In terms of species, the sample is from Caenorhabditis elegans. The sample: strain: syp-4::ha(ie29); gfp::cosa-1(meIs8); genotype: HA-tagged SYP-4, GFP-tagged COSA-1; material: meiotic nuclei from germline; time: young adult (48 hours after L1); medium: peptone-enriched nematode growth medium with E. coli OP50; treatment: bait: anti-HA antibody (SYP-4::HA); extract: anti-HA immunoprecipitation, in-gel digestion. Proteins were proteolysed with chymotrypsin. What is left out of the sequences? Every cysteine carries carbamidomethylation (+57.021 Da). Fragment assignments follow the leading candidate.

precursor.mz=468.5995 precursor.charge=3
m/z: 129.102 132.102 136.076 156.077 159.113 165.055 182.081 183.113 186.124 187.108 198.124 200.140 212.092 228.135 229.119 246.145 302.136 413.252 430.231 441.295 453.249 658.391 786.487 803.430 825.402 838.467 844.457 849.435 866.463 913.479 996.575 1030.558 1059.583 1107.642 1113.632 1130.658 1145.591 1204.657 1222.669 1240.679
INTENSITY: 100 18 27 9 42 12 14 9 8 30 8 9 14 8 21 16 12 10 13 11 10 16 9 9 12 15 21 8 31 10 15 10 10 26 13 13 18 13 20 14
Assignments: 132.102 [y1]; 246.145 [y2]; 658.391 [y6]; 786.487 [y7]; 430.231 [b4]; 803.430 [b8]; 1059.583 [b10]; 228.135 [y2-H2O]; 229.119 [y2-NH3]; 198.124 [b2-H2O]
What it could be: {"KSVDSTKGKQVNL": "very high, 99%"}
Modifications: none
Explained intensity: 19%
Backbone bonds with an ion: 7 of 12
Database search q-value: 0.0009
Source protein: Nucleolin homolog 1 (nucl-1, O45181)
Order not shown by the fragments: K1-D4, S5-T6, K9-Q10